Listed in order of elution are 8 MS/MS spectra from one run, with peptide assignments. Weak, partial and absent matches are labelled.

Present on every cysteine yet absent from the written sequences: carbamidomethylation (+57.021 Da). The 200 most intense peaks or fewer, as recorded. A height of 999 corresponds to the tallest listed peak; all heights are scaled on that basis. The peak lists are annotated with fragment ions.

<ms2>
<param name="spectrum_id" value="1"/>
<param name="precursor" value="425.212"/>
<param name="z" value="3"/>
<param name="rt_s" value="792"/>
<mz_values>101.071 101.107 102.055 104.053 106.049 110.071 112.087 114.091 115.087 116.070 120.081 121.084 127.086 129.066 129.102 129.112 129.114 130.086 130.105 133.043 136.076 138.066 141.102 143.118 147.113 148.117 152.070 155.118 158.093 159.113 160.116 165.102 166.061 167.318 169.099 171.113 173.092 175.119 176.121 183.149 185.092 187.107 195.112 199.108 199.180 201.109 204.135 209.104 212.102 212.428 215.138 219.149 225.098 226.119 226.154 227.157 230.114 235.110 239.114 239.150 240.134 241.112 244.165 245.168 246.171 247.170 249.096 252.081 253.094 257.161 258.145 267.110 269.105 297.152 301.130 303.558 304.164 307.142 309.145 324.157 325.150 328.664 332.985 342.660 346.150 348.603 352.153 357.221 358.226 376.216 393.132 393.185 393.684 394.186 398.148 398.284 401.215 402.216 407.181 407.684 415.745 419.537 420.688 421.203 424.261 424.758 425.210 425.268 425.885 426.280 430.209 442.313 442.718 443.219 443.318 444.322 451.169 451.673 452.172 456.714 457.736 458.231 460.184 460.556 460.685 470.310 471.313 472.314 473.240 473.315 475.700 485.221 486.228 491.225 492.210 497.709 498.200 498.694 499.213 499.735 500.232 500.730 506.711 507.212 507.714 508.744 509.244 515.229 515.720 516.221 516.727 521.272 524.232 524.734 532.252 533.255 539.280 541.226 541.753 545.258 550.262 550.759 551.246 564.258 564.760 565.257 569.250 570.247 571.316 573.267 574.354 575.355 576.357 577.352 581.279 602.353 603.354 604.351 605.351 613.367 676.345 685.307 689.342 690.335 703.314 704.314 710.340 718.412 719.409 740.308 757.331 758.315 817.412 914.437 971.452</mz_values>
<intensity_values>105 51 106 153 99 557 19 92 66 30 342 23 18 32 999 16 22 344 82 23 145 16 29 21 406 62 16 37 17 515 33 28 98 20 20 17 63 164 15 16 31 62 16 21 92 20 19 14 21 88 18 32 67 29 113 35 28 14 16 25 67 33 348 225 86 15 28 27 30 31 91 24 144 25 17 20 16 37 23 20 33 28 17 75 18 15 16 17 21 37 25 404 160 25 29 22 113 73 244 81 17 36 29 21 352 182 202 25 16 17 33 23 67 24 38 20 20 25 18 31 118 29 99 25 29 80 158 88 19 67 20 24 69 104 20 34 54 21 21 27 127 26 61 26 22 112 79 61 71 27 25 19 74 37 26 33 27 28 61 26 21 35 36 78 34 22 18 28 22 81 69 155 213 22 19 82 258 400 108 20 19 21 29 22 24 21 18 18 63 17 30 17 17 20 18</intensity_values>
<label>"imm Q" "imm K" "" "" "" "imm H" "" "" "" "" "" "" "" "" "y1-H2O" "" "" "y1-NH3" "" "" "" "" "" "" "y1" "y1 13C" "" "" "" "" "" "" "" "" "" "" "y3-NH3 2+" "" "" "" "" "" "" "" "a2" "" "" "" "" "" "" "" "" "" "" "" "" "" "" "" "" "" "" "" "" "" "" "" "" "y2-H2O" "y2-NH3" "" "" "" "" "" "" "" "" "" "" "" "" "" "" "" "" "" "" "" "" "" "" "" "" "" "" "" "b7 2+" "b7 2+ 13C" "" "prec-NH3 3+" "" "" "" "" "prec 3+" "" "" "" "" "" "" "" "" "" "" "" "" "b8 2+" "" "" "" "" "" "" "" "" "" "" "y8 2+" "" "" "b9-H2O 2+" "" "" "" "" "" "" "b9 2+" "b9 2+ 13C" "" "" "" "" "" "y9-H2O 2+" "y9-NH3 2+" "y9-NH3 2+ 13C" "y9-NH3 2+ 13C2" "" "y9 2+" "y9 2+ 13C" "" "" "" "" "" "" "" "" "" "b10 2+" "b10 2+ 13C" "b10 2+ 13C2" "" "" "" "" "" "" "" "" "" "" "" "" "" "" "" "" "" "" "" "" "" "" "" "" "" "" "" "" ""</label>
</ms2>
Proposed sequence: LLPHANEVSQK + a calcium ion in place of two protons (+37.947 Da) (site open)
Estimated confidence: high

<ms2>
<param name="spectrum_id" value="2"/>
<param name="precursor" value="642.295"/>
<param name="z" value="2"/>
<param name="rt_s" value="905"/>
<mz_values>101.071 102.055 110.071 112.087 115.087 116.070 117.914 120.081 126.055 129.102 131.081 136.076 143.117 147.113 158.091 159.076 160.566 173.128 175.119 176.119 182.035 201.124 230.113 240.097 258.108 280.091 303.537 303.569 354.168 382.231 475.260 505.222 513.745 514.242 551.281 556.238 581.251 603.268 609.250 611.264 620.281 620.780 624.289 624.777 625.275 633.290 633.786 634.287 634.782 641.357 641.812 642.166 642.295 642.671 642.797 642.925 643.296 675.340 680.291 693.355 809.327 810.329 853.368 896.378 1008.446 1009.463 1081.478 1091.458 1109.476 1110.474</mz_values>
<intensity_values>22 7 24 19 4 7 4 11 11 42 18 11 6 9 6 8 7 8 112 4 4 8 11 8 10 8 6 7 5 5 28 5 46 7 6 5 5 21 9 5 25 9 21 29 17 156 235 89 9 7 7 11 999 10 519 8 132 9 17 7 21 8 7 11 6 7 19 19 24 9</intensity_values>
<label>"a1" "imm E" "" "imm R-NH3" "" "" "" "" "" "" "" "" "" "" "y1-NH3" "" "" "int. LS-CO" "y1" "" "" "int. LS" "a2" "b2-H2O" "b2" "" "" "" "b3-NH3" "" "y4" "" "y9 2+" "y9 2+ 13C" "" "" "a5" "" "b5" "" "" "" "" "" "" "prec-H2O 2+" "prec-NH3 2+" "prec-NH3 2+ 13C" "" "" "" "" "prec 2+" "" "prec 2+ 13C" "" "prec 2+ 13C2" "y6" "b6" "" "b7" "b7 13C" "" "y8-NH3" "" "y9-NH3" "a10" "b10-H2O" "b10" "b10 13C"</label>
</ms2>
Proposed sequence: QELSEAEQATR and a sodium ion in place of a proton (+21.982 Da), position not fixed by the fragments
Estimated confidence: high

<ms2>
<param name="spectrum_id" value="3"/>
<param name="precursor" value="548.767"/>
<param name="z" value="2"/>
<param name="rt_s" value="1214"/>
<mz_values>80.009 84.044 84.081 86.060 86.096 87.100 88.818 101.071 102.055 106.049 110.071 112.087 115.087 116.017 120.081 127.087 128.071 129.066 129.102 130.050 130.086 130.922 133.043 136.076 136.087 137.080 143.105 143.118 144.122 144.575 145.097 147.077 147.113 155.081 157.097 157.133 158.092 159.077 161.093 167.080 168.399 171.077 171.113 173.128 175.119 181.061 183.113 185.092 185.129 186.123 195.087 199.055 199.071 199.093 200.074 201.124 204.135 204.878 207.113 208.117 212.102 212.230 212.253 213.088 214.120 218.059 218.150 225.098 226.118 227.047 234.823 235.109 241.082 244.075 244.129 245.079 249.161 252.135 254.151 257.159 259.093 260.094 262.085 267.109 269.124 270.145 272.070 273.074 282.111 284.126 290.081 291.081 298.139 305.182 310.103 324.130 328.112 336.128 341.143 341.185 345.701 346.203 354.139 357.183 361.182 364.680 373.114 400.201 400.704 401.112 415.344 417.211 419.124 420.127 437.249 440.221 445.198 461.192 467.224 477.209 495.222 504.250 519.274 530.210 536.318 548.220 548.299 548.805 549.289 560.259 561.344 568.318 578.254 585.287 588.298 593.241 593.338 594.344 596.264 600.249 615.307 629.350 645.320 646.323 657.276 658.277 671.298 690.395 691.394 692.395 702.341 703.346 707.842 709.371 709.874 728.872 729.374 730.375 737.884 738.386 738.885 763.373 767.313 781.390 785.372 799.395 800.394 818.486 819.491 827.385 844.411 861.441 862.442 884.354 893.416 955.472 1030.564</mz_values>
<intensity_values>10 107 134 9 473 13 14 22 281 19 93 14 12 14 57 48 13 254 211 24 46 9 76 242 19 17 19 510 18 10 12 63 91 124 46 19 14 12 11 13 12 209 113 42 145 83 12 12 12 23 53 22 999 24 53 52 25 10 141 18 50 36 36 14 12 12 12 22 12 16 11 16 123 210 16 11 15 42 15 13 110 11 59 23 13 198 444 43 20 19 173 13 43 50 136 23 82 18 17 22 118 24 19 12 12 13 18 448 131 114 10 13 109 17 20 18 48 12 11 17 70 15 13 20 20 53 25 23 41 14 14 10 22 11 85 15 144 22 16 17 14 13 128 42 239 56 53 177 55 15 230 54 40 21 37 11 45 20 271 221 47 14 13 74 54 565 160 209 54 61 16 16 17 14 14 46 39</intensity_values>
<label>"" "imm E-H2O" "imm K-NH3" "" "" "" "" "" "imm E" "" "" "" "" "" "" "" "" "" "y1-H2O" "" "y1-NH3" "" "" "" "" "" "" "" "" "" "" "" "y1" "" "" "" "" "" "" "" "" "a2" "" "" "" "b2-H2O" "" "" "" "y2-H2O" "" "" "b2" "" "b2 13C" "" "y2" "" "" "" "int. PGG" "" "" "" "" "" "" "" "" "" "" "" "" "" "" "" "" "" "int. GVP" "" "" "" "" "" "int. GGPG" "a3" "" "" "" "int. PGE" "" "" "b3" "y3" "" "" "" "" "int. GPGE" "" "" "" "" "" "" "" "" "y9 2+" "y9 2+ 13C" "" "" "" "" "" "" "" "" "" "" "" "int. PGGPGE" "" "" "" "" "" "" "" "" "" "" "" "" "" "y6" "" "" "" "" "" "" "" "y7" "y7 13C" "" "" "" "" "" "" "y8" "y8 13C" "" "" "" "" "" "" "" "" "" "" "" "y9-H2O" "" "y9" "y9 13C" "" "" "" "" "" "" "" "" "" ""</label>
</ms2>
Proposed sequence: (+26)-DGVPGGPGETGK
Estimated confidence: moderate

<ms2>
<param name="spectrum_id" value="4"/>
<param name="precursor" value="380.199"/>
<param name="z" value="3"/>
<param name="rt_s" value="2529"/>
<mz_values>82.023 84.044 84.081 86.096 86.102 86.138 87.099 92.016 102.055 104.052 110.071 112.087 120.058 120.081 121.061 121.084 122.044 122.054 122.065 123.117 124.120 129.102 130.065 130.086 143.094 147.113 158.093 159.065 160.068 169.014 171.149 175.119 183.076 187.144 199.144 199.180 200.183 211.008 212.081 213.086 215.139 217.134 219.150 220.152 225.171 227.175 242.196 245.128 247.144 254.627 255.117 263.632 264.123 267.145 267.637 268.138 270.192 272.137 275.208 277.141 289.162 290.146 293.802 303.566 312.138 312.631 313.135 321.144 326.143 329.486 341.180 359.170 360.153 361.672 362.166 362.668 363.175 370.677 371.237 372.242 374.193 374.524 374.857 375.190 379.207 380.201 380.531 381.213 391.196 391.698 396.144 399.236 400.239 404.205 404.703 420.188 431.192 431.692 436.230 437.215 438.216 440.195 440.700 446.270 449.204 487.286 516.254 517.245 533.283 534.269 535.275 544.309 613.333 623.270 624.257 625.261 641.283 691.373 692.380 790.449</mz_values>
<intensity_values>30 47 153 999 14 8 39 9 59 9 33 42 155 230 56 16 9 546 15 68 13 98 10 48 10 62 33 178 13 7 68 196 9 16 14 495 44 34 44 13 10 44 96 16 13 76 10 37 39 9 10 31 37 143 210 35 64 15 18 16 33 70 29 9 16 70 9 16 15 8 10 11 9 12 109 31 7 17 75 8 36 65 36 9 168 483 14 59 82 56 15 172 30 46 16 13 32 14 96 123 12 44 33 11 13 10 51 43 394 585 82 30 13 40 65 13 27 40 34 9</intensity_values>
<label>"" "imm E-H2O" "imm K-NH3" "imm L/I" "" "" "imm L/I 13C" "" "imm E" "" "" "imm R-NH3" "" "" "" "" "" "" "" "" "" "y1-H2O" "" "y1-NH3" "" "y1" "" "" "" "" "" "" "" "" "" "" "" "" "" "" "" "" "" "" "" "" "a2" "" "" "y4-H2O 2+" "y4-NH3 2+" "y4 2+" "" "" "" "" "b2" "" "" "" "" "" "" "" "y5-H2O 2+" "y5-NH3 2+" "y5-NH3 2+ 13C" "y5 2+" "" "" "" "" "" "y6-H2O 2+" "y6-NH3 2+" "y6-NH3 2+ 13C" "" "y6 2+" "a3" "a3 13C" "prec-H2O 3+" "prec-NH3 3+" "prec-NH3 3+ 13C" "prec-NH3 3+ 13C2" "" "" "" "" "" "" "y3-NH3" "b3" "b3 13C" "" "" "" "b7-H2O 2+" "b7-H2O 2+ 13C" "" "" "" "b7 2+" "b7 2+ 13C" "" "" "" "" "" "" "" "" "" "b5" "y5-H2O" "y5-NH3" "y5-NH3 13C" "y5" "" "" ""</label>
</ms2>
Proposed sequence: RLEVDIDIK, carrying a calcium ion in place of two protons (+37.947 Da) at an undetermined site
Estimated confidence: high

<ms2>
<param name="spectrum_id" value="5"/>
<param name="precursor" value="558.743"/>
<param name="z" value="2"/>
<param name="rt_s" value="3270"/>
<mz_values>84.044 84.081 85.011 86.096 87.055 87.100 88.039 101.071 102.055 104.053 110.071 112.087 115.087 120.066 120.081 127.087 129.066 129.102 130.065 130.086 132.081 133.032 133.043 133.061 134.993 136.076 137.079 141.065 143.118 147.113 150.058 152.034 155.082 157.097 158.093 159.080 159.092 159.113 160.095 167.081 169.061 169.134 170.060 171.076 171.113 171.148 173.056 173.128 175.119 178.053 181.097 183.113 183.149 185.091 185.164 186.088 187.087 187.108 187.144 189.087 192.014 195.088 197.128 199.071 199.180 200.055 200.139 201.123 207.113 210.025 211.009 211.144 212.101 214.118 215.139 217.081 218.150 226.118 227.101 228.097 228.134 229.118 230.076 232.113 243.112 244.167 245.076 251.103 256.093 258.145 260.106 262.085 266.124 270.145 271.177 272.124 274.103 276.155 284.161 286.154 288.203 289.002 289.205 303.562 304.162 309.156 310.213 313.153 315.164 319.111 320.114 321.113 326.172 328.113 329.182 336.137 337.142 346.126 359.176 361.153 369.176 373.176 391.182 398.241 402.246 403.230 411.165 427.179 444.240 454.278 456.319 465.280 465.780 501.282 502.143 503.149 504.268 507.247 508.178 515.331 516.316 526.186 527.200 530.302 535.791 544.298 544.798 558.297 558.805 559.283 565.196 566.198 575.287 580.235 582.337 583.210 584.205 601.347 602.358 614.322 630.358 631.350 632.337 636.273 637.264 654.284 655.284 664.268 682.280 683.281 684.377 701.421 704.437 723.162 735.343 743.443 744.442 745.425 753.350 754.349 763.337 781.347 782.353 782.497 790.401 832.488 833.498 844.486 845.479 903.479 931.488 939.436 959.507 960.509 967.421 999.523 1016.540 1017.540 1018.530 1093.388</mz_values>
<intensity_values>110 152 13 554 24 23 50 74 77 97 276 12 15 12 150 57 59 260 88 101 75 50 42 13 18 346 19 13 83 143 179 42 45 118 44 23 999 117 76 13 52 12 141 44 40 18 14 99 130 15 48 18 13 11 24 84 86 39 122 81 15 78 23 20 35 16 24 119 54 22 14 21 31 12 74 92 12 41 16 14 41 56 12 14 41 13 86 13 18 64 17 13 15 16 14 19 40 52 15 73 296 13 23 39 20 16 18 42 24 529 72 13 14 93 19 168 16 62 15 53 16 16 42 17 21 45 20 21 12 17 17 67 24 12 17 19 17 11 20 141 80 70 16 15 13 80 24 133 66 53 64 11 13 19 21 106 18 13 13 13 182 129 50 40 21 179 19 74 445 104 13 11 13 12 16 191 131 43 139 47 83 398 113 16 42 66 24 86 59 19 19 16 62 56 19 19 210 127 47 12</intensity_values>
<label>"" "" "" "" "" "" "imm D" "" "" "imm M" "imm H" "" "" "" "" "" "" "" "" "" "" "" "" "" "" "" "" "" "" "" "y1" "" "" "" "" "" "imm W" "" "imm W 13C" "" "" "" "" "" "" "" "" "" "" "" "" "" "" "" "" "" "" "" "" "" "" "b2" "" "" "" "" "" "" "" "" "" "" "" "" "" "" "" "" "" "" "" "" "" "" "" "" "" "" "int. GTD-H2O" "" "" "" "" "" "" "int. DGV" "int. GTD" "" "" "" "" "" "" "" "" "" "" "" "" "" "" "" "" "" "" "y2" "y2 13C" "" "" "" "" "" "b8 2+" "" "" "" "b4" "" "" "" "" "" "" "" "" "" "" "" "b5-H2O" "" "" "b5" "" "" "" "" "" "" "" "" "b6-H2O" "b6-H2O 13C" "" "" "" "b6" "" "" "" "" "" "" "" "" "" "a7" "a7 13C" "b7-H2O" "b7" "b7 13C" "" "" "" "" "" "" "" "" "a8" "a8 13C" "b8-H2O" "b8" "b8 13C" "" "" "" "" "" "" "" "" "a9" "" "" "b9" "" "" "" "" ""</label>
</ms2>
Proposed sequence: HGTDDGVVWM
Estimated confidence: very high
Chemical formula: C48H69N13O16S; Stretches of unproven order: H1-G2, T3-D4

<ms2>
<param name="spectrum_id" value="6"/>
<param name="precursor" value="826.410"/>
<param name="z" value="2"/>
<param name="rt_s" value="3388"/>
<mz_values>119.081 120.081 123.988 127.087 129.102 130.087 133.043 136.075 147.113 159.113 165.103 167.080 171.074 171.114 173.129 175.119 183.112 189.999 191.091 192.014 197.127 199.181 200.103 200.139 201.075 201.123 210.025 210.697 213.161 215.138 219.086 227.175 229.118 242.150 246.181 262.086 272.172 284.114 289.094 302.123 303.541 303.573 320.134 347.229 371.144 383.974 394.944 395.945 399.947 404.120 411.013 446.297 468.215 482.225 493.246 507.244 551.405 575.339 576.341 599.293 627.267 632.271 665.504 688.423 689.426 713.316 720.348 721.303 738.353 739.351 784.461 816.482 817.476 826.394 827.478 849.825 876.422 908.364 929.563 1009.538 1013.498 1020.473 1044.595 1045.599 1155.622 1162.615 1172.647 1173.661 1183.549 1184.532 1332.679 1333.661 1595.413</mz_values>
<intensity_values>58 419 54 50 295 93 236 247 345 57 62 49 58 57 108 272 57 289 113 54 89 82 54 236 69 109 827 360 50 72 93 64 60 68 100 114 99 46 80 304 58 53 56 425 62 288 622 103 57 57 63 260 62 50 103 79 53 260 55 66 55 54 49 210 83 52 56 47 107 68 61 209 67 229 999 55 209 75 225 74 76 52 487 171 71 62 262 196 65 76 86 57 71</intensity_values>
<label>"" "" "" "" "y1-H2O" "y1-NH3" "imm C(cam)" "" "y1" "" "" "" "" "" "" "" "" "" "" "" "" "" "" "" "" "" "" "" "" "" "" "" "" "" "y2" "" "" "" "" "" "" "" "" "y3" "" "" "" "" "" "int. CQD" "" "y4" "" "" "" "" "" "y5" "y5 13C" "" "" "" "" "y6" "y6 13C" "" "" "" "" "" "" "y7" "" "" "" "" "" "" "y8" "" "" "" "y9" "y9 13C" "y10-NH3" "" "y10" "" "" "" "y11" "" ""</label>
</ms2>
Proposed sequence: N(deam)TTCQDLQIEVTVK isolated at M+2
Estimated confidence: high
Chemical formula: C68H116N18O27S; Stretches of unproven order: N1-T3

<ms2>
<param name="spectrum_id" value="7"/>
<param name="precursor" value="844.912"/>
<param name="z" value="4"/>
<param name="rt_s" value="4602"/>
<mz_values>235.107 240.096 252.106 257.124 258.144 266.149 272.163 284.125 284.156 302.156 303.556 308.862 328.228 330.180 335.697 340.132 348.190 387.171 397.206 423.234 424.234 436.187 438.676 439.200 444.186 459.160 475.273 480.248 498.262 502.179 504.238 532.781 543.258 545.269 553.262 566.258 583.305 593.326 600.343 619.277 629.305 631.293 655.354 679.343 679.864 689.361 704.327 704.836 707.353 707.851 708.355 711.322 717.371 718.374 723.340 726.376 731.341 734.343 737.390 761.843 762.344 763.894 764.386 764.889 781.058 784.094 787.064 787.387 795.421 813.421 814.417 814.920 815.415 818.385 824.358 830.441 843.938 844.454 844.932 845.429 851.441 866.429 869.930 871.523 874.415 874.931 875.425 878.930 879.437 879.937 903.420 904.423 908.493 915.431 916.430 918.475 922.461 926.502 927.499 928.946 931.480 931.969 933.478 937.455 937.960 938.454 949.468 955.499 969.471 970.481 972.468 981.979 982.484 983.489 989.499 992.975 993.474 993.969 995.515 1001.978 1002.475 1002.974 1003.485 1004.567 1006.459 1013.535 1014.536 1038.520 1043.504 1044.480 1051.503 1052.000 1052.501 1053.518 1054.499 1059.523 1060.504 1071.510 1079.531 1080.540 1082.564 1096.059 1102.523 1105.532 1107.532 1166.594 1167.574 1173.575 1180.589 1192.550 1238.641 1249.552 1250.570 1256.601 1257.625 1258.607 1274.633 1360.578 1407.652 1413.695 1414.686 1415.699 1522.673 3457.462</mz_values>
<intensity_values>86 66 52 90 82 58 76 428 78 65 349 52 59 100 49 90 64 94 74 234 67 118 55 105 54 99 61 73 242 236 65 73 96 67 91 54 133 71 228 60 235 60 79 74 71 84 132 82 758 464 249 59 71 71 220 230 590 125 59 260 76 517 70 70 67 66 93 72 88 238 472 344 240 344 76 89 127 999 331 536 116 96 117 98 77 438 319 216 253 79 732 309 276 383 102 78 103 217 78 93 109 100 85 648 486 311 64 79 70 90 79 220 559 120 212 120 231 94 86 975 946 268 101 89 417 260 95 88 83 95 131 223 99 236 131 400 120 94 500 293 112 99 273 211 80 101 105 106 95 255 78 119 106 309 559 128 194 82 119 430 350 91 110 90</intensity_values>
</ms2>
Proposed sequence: unassigned

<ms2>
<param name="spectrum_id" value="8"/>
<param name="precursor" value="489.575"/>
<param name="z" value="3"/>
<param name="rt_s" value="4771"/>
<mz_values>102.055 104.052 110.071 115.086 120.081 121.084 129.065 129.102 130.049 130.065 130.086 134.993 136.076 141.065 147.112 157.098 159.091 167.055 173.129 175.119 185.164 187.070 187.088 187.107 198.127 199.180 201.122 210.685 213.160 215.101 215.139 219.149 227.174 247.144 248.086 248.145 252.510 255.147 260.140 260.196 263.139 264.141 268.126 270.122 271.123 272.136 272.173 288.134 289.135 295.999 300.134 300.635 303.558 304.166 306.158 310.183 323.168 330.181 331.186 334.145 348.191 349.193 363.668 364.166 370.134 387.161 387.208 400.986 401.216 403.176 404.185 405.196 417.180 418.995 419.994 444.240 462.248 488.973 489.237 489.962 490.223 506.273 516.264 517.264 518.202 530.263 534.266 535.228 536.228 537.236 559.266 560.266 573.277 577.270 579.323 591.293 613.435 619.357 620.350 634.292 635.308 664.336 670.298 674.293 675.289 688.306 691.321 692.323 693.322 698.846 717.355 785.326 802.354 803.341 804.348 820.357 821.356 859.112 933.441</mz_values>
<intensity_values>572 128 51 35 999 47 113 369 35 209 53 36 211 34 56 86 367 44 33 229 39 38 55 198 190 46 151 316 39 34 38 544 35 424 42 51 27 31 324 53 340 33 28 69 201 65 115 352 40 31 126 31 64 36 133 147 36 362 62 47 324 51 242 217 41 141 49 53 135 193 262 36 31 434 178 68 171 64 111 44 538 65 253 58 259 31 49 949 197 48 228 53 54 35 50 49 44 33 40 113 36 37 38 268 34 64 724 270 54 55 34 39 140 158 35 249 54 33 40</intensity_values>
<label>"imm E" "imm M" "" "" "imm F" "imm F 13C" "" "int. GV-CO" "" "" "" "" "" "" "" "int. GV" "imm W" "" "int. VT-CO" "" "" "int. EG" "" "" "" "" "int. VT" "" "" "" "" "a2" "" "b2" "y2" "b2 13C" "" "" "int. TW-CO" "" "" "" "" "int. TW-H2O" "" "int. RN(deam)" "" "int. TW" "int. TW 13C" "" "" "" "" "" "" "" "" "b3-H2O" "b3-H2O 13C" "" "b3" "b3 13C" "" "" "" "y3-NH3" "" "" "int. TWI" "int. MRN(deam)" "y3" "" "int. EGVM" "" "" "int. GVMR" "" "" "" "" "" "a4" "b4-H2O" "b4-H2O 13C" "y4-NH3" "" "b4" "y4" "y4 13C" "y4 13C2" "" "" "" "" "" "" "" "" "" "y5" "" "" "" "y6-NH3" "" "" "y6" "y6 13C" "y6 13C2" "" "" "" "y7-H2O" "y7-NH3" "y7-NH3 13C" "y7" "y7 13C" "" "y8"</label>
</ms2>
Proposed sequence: FVTWIEGVMRN(deam)N
Estimated confidence: low
Close rivals: FVTWIEGVMRNN(deam) [very low]

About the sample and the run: Origin (species): Homo sapiens. Human aortic valve leaflets from heart transplant donors (controls) and from patients with calcific aortic valve disease, the latter split into noncalcified and calcified regions, were profiled by extracellular matrix proteomics to study hyalectan remodelling. This dataset holds the guanidine hydrochloride (core matrisome) extracts. Experimental condition: material: aortic valve leaflet; extract: 4 M guanidine hydrochloride extract (core matrisome), deglycosylated. Protease for the digest: trypsin. Recorded with HCD fragmentation (instrument: Q Exactive HF).